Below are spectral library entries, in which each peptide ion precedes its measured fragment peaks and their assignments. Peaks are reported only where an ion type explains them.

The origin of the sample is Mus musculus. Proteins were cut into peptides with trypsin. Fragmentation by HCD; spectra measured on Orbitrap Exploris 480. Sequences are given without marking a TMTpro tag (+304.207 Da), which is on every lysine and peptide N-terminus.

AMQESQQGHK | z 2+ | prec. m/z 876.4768
305.216:449 [tag ion]
376.254:542 [b(1)]
451.322:999 [y(1)]
507.295:469 [b(2)]
588.383:299 [y(2)]
607.358:246 [a(3)]
635.354:372 [b(3)]
645.404:580 [y(3)]
756.435:224 [y(4)-NH3]
764.396:245 [b(4)]
1107.549:353 [b(7)]
Conf.: firm

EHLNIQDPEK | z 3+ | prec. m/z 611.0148
199.109:41 [int PE-CO]
200.140:109 [int LN-CO]
227.104:25 [int PE]
228.136:80 [int LN]
244.094:43 [int QD]
251.152:22 [int HL]
277.158:27 [b(2)-H2O^2]
286.163:513 [b(2)^2]
305.216:70 [tag ion]
330.208:23 [y(3)-H2O^2]
339.213:111 [y(3)^2]
342.705:282 [b(3)^2]
390.721:40 [b(4)-H2O^2]
399.727:999 [b(4)^2]
434.259:391 [b(1)]
451.322:300 [y(1)]
456.270:128 [b(5)^2]
511.785:30 [b(6)-NH3^2]
520.298:24 [b(6)^2]
543.324:152 [a(2)]
562.355:127 [y(2)-H2O]
569.300:39 [b(7)-NH3^2]
571.319:768 [b(2)]
577.813:41 [b(7)^2]
580.365:211 [y(2)]
656.408:45 [a(3)]
659.409:38 [y(3)-H2O]
677.419:884 [y(3)]
684.403:123 [b(3)]
770.452:28 [a(4)]
774.436:23 [y(4)-H2O]
792.445:167 [y(4)]
798.447:201 [b(4)]
883.536:30 [a(5)]
902.494:20 [y(5)-H2O]
903.478:55 [y(5)-NH3]
911.534:29 [b(5)]
920.503:52 [y(5)]
1154.618:34 [b(7)]
Conf.: firm

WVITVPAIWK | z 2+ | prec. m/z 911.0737
159.092:149 [immonium W]
169.098:91 [int PA]
201.124:72 [int TV]
282.182:91 [int PAI]
305.215:403 [tag ion]
451.322:893 [y(1)]
463.301:287 [a(1)]
491.296:763 [b(1)]
562.370:133 [a(2)]
590.365:685 [b(2)]
637.402:535 [y(2)]
703.449:513 [b(3)]
750.487:209 [y(3)]
786.486:401 [b(4)-H2O]
804.497:645 [b(4)]
875.571:95 [a(5)]
885.556:392 [b(5)-H2O]
903.568:311 [b(5)]
918.578:999 [y(5)]
1017.646:104 [y(6)]
1071.658:92 [b(7)]
1118.696:89 [y(7)]
Conf.: good
Runners-up: WVLTVPAIWK, speculative

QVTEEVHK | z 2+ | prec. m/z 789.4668
433.276:344 [b(1)]
451.322:753 [y(1)]
588.380:637 [y(2)]
762.436:384 [b(4)]
891.475:999 [b(5)]
990.543:452 [b(6)]
1046.587:264 [y(6)]
Conf.: firm

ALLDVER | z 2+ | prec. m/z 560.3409
158.093:119 [y(1)-NH3]
175.120:999 [y(1)]
287.136:91 [y(2)-NH3]
304.163:80 [y(2)]
305.215:293 [tag ion]
342.204:61 [int LLD]
376.253:196 [b(1)]
386.205:53 [y(3)-NH3]
403.232:910 [y(3)]
489.338:194 [b(2)]
518.258:82 [y(4)]
602.423:81 [b(3)]
717.450:629 [b(4)]
744.428:81 [y(6)]
816.519:79 [b(5)]
Conf.: firm

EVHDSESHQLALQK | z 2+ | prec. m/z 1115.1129
434.259:785 [b(1)]
451.322:999 [y(1)]
533.330:418 [b(2)]
763.505:444 [y(4)]
785.417:558 [b(4)]
876.587:535 [y(5)]
1001.488:560 [b(6)]
1650.861:518 [b(12)]
Conf.: firm